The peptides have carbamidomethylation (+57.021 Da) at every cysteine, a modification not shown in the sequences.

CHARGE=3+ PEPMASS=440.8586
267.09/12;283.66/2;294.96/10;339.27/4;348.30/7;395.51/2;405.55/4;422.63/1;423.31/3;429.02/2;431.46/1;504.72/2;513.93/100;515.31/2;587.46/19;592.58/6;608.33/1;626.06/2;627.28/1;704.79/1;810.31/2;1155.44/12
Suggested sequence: FFSEDECMKK
Confidence in the match: 99%
Other contenders: -
Calculated monoisotopic mass: 1319.5526 Da; Explained intensity: 89%; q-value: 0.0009; Neutral mass: 1319.554 Da; Residues the ladder does not order: S3-E4, E6-K10
Annotated peaks: a2 (267.09) | b2 (294.96) | y5-H2O^2 (339.27) | y5^2 (348.30) | y6^2 (405.55) | y8-H2O^2 (504.72) | y8^2 (513.93) | y9^2 or b9^2 (587.46) | b5 (626.06) | y6 (810.31) | y9-H2O (1155.44)

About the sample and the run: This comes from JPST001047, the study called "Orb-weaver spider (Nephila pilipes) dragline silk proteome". Taxonomy: Nephila pilipes. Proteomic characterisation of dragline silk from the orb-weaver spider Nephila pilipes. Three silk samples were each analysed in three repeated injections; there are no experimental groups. Recorded for this sample: material: dragline silk. The enzyme used for digestion was trypsin. The mass spectrometer was LTQ Orbitrap. Low-resolution MS/MS; allow 0.5 m/z on fragment masses.